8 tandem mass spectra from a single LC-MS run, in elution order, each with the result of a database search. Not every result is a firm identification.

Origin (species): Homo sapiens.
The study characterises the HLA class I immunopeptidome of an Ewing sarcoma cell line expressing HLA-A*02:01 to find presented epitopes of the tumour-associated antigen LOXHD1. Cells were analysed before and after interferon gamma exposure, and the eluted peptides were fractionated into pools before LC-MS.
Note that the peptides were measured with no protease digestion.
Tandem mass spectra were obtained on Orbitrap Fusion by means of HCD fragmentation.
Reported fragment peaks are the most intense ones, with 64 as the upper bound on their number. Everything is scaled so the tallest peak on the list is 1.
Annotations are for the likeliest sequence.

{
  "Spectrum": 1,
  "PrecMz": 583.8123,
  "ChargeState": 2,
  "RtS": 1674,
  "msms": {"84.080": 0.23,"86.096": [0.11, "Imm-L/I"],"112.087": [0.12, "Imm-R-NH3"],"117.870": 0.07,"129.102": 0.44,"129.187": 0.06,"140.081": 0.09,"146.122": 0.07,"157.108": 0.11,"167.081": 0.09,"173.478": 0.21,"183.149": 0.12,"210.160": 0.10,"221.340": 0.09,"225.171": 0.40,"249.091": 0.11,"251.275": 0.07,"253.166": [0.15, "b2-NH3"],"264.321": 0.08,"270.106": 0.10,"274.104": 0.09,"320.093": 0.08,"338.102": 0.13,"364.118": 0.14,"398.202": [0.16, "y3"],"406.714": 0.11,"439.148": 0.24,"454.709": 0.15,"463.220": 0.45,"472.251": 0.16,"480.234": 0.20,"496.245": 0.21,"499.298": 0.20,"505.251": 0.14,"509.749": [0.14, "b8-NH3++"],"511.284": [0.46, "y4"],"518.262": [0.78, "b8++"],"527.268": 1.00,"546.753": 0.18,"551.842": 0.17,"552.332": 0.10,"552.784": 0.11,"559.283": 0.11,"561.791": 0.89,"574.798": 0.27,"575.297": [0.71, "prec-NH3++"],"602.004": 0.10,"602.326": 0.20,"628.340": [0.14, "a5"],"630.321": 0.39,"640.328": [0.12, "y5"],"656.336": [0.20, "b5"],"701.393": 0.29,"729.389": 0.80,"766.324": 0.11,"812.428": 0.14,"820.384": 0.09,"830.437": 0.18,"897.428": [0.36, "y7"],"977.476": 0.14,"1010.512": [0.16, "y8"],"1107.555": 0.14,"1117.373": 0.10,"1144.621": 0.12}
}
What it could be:
1. RIQEELEHL (0.60)
2. RLEQEHLLE (0.10)

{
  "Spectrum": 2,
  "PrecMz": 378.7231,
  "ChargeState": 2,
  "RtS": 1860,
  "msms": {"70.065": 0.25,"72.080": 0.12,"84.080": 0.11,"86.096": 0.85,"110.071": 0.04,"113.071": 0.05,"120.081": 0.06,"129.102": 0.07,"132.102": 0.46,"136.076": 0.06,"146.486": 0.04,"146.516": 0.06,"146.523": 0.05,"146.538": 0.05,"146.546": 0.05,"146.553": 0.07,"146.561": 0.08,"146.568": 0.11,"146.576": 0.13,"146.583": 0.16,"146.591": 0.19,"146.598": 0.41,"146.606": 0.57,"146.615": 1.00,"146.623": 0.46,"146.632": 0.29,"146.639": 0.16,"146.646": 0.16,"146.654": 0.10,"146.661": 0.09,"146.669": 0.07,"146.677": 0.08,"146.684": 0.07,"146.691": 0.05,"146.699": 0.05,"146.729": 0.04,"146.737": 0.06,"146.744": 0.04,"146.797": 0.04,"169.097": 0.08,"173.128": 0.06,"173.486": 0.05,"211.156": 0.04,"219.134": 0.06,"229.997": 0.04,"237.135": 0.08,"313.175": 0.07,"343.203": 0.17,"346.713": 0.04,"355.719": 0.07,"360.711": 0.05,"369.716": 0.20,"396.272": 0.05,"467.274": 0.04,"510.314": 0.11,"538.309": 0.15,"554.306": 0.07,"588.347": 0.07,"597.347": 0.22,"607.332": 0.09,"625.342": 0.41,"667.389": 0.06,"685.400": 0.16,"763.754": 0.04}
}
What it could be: no reliable match

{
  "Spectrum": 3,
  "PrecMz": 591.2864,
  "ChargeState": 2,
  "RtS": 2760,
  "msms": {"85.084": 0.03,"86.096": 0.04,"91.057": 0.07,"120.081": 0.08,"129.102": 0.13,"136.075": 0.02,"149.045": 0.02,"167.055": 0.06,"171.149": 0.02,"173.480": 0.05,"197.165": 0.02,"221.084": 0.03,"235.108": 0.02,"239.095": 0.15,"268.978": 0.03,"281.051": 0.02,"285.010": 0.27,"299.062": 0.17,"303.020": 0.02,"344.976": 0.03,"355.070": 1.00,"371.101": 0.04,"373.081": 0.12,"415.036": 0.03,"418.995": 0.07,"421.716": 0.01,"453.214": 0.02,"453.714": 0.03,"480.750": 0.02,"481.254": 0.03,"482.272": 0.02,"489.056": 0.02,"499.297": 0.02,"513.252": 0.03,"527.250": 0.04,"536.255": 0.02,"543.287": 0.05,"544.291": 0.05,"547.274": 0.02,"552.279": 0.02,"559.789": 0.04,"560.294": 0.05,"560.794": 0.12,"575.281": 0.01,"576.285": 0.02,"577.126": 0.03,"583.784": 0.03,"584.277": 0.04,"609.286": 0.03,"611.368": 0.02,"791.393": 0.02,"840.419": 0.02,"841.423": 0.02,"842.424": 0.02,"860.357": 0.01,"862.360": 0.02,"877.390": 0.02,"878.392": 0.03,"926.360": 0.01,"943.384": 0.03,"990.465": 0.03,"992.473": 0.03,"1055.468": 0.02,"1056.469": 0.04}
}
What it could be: unknown

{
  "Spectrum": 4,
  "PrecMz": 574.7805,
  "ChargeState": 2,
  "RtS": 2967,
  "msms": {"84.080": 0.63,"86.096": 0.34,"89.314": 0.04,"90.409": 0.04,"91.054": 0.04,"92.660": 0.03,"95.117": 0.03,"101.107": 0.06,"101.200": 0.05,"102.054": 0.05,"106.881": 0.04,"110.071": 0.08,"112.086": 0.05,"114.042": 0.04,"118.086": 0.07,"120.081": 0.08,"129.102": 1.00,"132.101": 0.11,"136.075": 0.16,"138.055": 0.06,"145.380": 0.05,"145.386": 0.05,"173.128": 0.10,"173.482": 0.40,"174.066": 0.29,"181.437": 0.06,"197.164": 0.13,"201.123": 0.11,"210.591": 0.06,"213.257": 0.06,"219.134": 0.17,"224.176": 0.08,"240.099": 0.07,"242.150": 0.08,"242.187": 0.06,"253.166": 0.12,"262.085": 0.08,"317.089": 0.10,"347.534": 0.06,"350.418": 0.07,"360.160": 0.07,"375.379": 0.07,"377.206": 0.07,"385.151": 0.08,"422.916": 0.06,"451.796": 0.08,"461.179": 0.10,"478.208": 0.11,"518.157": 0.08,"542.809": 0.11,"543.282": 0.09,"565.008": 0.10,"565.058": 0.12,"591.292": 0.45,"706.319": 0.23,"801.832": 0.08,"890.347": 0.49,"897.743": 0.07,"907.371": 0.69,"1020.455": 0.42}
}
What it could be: unknown

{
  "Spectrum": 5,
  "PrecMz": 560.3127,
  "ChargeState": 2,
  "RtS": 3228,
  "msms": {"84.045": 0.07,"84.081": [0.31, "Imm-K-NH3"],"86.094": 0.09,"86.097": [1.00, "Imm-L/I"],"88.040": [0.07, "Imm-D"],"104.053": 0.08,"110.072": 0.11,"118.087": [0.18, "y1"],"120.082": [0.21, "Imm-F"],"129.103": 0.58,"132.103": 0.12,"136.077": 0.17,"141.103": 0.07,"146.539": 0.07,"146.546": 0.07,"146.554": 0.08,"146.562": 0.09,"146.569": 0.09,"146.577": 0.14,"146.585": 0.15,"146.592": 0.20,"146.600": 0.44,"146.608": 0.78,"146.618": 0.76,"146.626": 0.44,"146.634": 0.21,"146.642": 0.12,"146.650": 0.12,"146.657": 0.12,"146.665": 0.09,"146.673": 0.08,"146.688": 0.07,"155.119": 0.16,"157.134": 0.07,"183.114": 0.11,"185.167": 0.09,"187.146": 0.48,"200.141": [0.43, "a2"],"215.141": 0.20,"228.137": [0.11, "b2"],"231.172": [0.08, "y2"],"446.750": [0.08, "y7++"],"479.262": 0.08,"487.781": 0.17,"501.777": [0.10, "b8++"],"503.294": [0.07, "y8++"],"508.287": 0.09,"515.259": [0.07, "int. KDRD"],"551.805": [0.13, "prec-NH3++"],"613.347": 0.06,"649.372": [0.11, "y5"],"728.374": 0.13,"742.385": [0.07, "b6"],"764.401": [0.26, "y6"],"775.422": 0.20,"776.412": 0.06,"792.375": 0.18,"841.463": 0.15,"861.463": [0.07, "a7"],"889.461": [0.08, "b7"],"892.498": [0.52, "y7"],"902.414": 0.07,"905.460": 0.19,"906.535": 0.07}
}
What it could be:
1. NLKDRDFLV (0.99)
Chemical formula: C50H82N14O15
Mass error: +2.2 ppm
Cleavages seen: 7 of 8
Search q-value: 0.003
Residues whose order the peaks leave open: R5-D6

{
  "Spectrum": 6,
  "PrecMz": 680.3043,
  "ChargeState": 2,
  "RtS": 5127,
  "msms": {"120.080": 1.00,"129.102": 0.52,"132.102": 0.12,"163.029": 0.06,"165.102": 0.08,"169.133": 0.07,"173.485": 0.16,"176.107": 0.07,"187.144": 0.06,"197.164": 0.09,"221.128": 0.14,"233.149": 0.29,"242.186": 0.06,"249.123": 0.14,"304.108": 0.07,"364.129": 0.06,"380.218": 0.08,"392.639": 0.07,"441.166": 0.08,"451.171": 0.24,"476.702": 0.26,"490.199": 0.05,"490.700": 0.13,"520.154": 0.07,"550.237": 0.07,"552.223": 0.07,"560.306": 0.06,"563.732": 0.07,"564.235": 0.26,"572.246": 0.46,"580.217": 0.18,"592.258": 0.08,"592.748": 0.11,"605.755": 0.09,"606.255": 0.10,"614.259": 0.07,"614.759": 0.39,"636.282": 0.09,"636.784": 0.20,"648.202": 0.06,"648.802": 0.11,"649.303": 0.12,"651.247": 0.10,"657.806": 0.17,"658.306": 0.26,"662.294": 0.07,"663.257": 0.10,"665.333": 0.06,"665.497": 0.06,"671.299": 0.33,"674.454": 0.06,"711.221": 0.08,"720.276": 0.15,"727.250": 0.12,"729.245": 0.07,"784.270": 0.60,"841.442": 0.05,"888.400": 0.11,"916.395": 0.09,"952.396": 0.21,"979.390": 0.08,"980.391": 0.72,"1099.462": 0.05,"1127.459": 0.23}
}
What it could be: no confident match

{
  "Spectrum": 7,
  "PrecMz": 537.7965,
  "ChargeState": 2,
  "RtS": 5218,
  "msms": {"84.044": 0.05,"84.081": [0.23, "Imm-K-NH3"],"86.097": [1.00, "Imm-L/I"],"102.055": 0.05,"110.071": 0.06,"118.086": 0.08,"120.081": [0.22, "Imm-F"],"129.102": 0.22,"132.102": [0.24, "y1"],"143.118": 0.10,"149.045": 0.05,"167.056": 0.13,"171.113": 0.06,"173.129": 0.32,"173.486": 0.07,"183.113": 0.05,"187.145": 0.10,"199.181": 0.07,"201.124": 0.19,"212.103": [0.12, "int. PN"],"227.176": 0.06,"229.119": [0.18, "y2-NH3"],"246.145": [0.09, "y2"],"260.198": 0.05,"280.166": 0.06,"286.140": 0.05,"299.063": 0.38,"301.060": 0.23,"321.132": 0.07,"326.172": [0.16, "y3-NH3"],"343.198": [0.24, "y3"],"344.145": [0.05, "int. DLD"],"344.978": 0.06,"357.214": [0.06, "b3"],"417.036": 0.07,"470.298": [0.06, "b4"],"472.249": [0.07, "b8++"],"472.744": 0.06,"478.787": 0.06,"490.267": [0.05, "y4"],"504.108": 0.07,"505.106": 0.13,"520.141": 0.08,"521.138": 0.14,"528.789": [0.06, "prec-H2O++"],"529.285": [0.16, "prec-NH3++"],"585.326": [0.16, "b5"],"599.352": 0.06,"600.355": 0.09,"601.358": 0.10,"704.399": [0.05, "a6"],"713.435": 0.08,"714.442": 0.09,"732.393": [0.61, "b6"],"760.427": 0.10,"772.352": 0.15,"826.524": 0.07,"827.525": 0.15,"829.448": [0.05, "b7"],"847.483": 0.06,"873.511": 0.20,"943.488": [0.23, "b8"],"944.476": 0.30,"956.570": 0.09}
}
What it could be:
1. KLDLDFPNL (0.98)
Chemical formula: C50H79N11O15
Mass error: +2.5 ppm
Cleavages seen: 6 of 8
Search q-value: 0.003
Source protein: Glutathione S-transferase Mu 3 (GSTM3, P21266)
Residues whose order the peaks leave open: K1-D3

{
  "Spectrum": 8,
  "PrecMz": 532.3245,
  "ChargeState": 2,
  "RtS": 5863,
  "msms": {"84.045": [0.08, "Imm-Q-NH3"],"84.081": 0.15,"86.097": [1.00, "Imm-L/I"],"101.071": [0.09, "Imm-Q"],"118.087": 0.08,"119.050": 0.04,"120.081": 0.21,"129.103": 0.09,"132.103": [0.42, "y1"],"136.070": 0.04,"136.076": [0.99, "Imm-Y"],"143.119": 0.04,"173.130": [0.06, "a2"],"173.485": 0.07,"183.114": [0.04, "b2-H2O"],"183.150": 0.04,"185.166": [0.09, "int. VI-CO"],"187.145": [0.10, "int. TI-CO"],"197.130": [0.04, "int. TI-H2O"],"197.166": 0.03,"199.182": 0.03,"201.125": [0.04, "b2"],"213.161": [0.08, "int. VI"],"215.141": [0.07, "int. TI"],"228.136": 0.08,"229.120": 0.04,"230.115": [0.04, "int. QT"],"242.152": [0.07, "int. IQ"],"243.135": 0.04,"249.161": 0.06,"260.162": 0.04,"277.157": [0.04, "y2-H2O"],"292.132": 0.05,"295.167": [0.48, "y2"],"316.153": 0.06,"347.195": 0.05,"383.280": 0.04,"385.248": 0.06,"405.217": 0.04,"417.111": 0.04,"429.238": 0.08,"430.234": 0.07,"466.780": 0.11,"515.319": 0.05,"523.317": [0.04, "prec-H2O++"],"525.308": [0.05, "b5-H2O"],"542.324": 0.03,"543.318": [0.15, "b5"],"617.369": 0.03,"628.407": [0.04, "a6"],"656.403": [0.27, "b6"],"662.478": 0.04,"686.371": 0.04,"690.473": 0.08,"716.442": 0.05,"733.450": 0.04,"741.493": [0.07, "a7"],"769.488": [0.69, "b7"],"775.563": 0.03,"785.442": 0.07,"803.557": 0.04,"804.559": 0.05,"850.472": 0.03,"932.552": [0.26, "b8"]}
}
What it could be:
1. TVIQTILYL (0.85)
Chemical formula: C51H86N10O14
Mass error: +1.8 ppm
Cleavages seen: 5 of 8
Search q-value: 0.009
Source protein: Dynein axonemal heavy chain 17 (DNAH17, Q9UFH2)
Residues whose order the peaks leave open: T1-V2, I3-T5